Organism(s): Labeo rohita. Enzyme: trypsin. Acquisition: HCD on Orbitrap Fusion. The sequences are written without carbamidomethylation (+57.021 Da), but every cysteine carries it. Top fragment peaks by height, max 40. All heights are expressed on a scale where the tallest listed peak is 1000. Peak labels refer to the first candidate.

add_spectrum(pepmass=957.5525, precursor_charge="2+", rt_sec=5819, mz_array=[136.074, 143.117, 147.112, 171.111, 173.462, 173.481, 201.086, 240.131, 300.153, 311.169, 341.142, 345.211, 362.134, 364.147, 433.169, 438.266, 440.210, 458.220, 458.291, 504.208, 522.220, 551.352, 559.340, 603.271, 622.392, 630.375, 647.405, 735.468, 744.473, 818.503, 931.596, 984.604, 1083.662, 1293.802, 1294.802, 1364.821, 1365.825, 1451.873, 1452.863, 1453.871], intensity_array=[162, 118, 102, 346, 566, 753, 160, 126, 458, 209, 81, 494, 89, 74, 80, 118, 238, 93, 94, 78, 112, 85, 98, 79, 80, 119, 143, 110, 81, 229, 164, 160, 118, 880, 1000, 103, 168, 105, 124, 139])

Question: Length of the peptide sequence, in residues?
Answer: 18 residues long.

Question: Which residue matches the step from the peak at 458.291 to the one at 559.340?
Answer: Spacing 101.049 -> threonine (T), residue mass 101.048.

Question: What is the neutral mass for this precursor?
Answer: Taking the proton mass 1.00728 off the m/z and then multiplying by 2 gives 1913.090 Da.

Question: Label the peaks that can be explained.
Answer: immonium Y (136.074) | a2 (143.117) | y1 (147.112) | b2 (171.111) | internal AE (201.086) | b3 (300.153) | y3 (345.211) | internal AEY (364.147) | internal PLVQ (438.266) | y4 (458.291) | internal PLVQI (551.352) | y5 (559.340) | b6-H2O (603.271) | y6 (630.375) | y12 2+ (647.405) | y9 (984.604) | y10 (1083.662) | y12 (1293.802) | y12 13C (1294.802) | y14 (1451.873)

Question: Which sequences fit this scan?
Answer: VAEYSAPLVQILATIPTK (prob. 99%)

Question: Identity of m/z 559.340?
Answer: m/z 559.340: y5, the last 5 residues (TIPTK), charge 1+.